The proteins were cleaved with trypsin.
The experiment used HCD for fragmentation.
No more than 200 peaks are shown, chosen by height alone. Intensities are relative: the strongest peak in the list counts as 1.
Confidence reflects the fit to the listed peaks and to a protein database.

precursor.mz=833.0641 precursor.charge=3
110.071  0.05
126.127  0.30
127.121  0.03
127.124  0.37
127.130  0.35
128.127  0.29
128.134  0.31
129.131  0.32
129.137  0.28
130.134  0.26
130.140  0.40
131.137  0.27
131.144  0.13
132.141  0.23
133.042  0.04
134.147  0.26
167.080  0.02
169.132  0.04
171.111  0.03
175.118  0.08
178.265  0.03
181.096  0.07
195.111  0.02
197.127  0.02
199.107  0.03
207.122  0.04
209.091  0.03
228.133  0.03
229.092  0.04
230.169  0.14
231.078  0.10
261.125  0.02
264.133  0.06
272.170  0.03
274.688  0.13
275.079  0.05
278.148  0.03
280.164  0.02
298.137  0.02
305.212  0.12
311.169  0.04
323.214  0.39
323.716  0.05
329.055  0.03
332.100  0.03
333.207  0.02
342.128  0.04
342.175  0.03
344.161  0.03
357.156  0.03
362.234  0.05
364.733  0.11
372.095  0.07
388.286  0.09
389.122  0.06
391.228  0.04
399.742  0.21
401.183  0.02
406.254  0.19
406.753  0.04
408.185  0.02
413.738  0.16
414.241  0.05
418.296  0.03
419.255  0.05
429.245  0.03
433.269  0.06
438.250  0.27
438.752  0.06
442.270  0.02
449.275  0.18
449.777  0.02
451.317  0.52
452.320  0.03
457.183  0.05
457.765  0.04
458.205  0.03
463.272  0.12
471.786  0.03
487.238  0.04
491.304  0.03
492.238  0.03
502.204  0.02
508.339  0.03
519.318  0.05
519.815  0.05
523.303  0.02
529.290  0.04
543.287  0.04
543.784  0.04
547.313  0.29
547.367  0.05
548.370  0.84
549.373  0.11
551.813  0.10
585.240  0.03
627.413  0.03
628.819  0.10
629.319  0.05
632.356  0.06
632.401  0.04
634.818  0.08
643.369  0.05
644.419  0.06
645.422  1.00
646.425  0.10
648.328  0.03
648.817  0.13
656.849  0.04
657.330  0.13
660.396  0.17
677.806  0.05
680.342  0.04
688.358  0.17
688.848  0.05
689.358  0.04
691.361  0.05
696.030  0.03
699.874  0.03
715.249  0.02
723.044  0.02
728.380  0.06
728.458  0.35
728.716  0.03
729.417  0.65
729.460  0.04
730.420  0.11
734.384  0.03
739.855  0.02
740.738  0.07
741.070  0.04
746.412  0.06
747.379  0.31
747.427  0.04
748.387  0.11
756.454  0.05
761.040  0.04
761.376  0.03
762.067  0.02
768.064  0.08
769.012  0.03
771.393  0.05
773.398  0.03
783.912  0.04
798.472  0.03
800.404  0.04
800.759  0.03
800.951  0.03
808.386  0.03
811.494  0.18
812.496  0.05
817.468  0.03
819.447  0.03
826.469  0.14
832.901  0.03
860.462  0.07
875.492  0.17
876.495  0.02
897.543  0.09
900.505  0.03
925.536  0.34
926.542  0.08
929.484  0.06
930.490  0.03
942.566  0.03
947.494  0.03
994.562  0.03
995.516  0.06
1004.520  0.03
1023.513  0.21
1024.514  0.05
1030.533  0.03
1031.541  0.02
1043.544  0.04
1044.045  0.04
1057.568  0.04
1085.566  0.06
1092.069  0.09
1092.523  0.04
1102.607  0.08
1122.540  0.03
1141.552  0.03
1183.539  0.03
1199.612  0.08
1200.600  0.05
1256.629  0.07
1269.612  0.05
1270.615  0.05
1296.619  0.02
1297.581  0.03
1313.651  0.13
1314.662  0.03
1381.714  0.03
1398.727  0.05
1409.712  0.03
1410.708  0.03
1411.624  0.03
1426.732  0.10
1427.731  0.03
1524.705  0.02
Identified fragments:
m/z 451.317: y_1 +K(+304.21)
m/z 548.370: y_2 +P
m/z 274.688: y_2(2+)
m/z 645.422: y_3 +P
m/z 323.214: y_3(2+)
m/z 487.238: y_5(2+) +M(+15.99)T(+79.97)
m/z 1200.600: y_8 +GGI
m/z 362.234: b_1 +(+304.21)-G
m/z 419.255: b_2 +G
m/z 547.313: b_3 +Q
m/z 660.396: b_4 +L
m/z 1023.513: b_7 +S(+79.97)PV
m/z 1183.539: b_8 +C(+57.02)
m/z 1297.581: b_9 +N
m/z 1411.624: b_11 +GG
m/z 1524.705: b_12 +I
m/z 627.413: y_3-18
m/z 728.458: y_4-98
m/z 364.733: y_4-98(2+)
m/z 875.492: y_5-98
m/z 438.250: y_5-98(2+)
m/z 523.303: y_7-98(2+)
m/z 551.813: y_8-98(2+)
m/z 1296.619: y_9-18
m/z 648.817: y_9-18(2+)
m/z 688.848: y_10-98(2+)
m/z 643.369: b_4-17
m/z 729.417: b_5-98
m/z 826.469: b_6-98
m/z 925.536: b_7-98
m/z 1085.566: b_8-98
m/z 1199.612: b_9-98
m/z 1256.629: b_10-98
m/z 1313.651: b_11-98
m/z 1426.732: b_12-98
m/z 519.318: a_3
m/z 632.401: a_4
m/z 995.516: a_7
m/z 800.404: parent-98(3+)
m/z 169.132: int PV-28
m/z 171.111: int GI
m/z 195.111: int PP
m/z 197.127: int PV
m/z 228.133: int GGI
m/z 229.092: int NGG
m/z 261.125: int IM(+15.99)
m/z 275.079: int C(+57.02)N
m/z 329.055: int M(+15.99)T(+79.97)
m/z 332.100: int C(+57.02)NG
m/z 342.175: int NGGI
m/z 357.156: int PVC(+57.02)
m/z 389.122: int C(+57.02)NGG
m/z 585.240: int PVC(+57.02)NGG
m/z 133.042: C(cam) immonium
m/z 305.212: tag ion
m/z 126.127: tag reporter
m/z 127.121: tag reporter
m/z 127.124: tag reporter
m/z 127.130: tag reporter
m/z 128.127: tag reporter
m/z 128.134: tag reporter
m/z 129.131: tag reporter
m/z 129.137: tag reporter
m/z 130.134: tag reporter
m/z 130.140: tag reporter
m/z 131.137: tag reporter
m/z 131.144: tag reporter
m/z 132.141: tag reporter
m/z 134.147: tag reporter
m/z 323.716: y_3(2+) 13C
m/z 438.752: y_5-98(2+) 13C
m/z 452.320: y_1 13C
m/z 549.373: y_2 13C
m/z 646.425: y_3 13C
m/z 729.460: y_4-98 13C
m/z 730.420: b_5-98 13C
m/z 876.495: y_5-98 13C
m/z 926.542: b_7-98 13C
m/z 1024.514: b_7 13C
m/z 1314.662: b_11-98 13C
m/z 1427.731: b_12-98 13C
Potential peptides:
1. (+304.21)-GGQLS(+79.97)PVC(+57.02)NGGIM(+15.99)T(+79.97)PPK(+304.21) (prob. 85%)
2. other (prob. 15%)
Molecular formula: C88[13C]14H173N23[15N]4O36P2S2 | Precursor mass error: -4.0 ppm | Observed mass: 2496.170 Da